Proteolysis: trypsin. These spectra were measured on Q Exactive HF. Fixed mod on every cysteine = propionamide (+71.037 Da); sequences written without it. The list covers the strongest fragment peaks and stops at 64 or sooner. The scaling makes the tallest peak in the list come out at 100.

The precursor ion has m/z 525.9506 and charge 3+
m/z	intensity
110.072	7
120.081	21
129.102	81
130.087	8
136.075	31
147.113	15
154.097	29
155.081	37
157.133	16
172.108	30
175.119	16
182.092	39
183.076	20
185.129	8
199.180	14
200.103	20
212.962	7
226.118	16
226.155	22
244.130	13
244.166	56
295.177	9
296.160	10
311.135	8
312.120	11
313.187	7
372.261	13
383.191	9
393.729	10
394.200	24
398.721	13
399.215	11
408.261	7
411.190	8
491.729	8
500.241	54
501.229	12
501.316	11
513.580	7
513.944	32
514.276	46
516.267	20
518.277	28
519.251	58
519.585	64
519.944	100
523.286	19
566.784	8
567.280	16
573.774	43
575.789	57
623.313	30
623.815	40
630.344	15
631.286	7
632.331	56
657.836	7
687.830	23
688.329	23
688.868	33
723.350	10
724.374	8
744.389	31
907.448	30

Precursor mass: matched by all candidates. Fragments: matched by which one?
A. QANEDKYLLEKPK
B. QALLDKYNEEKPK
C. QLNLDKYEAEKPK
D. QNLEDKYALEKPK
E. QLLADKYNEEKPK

QALLDKYNEEKPK, labeled B. b and y ions that find a matching peak: 5 for A, 12 for B, 3 for C, 3 for D and 8 for E.

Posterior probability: 99%
Peak annotations:
ion	m/z
precursor-H2O³⁺	519.944
y1-H2O	129.102
y9²⁺	575.789
y2	244.166
y10²⁺	632.331
y10-NH3²⁺	623.815
b2-H2O	182.092
y11²⁺	688.868
imm. Y	136.075
y6	744.389
a2	172.108
y7	907.448
y8²⁺	518.277
y2-H2O	226.155
b2-NH3	183.076
b2	200.103
b5-H2O	523.286
y9-NH3²⁺	567.280
internal AL-CO	157.133
y1	147.113
y5	630.344
y3	372.261
internal DK	244.130
internal NEEK	501.229
b3-NH3	296.160
b3-H2O	295.177
internal AL	185.129
y1-NH3	130.087
y9-H2O²⁺	566.784
b3	313.187
b4-H2O	408.261
b11-H2O²⁺	657.836